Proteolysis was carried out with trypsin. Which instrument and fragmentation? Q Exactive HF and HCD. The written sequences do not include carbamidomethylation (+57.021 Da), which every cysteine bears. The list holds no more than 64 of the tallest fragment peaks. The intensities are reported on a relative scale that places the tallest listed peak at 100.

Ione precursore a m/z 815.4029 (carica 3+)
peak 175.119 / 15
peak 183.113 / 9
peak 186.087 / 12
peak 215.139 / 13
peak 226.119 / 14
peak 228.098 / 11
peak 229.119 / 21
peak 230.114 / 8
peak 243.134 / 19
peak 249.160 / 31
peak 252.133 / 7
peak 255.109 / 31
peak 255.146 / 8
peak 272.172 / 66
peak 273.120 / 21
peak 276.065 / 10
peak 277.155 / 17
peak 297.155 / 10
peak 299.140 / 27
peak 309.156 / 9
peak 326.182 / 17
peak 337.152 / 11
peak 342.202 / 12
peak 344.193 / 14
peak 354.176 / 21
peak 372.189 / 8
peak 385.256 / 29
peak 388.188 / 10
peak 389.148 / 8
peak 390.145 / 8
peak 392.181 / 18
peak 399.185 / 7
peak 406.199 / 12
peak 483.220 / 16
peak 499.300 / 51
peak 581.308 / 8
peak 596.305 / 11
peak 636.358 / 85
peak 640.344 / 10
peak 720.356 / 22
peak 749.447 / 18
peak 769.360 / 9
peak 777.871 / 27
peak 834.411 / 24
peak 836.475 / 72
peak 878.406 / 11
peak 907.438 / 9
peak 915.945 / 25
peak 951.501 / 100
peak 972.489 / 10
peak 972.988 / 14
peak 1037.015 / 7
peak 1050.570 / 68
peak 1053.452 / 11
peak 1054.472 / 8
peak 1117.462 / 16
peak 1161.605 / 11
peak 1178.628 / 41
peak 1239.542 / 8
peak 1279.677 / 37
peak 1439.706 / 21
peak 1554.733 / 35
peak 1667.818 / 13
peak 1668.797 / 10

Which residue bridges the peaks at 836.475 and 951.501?
The residue matching the gap of 115.026 is aspartate (D), residue mass 115.027.

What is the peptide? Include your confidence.
GAGSVELYLDCTQVDSIHNLPR, 0.99

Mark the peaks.
175.119 -> y1 +R | 272.172 -> y2 +P | 385.256 -> y3 +L | 499.300 -> y4 +N | 636.358 -> y5 +H | 749.447 -> y6 +I | 836.475 -> y7 +S | 951.501 -> y8 +D | 1050.570 -> y9 +V | 1178.628 -> y10 +Q | 1279.677 -> y11 +T | 640.344 -> y11^2 | 1439.706 -> y12 +C | 720.356 -> y12^2 | 1554.733 -> y13 +D | 777.871 -> y13^2 | 1667.818 -> y14 +L | 834.411 -> y14^2 | 915.945 -> y15^2 +Y | 972.489 -> y16^2 +L | 1037.015 -> y17^2 +E | 186.087 -> b3 +GAG | 273.120 -> b4 +S | 372.189 -> b5 +V | 255.146 -> y2-NH3 | 1161.605 -> y10-NH3 | 581.308 -> y10-NH3^2 | 769.360 -> y13-NH3^2 | 907.438 -> y15-NH3^2 | 255.109 -> b4-H2O | 354.176 -> b5-H2O | 483.220 -> b6-H2O | 596.305 -> b7-H2O | 344.193 -> a5 | 215.139 -> int EL-CO | 229.119 -> int VE | 230.114 -> int TQ | 243.134 -> int EL | 249.160 -> int LY-CO | 276.065 -> int DC | 277.155 -> int LY | 342.202 -> int VEL | 388.188 -> int ELY-H2O | 389.148 -> int LDC | 390.145 -> int CTQ | 392.181 -> int YLD | 406.199 -> int ELY | 972.988 -> y16^2 13C

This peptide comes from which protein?
Thrombospondin-4 (THBS4, A0A8D1EN72), residues 159 to 180; it is shared, with other genes numbering 1.